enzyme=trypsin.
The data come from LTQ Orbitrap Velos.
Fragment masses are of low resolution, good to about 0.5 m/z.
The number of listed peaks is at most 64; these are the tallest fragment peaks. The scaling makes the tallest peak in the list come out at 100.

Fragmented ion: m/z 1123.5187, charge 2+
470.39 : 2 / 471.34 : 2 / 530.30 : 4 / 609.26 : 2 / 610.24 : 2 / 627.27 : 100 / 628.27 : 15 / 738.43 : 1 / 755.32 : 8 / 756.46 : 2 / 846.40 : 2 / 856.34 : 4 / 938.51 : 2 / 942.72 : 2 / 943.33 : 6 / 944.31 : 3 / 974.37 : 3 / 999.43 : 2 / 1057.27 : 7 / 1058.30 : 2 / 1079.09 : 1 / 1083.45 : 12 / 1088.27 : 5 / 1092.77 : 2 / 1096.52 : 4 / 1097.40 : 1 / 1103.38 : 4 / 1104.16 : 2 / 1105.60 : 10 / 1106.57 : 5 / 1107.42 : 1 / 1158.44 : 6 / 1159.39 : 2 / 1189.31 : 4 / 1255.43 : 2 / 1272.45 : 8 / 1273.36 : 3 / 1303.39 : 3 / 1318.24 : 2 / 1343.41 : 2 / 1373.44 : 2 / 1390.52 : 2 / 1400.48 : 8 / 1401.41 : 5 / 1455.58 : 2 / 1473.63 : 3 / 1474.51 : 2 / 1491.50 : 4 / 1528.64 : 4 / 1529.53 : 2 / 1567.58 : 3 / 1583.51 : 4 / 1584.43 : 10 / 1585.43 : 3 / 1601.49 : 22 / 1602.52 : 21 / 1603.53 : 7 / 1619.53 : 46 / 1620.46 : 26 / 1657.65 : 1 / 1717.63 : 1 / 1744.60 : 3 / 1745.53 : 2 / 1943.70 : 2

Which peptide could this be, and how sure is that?
MVASLSEQGANTNSTQPPEER, secure, 99%

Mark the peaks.
627.27 (y(5)) | 1619.53 (b(16)) | 1620.46 (b(16)+i) | 1601.49 (b(16)-H2O) | 1602.52 (b(16)-H2O+i) | 628.27 (y(5)+i) | 755.32 (y(6)) | 1400.48 (y(13)) | 1272.45 (y(11)) | 1057.27 (y(9)) | 943.33 (y(8)) | 1158.44 (y(10)) | 1088.27 (b(11)) | 1401.41 (y(13)+i) | 1528.64 (y(14)) | 1189.31 (b(12)) | 856.34 (y(7)) | 530.30 (y(4)) | 1491.50 (b(15)) | 1303.39 (b(13)) | 1273.36 (y(11)+i) | 1744.60 (y(16)) | 944.31 (y(8)+i) | 974.37 (b(10)) | 1473.63 (b(15)-H2O) | 1255.43 (y(11)-NH3) | 1058.30 (y(9)+i) | 1745.53 (y(16)+i) | 1373.44 (b(14)-NH3) | 1343.41 (y(12)) | 610.24 (y(5)-NH3) | 1390.52 (b(14)) | 1159.39 (y(10)+i) | 1529.53 (y(14)+i) | 756.46 (y(6)+i)

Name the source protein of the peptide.
Ubiquilin-like protein (BEMITA_LOCUS1049, A0A9P0EXU4), residues 617 to 637.

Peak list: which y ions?
y4, y5, y6, y7, y8, y9, y10, y11, y12, y13, y14 and y16.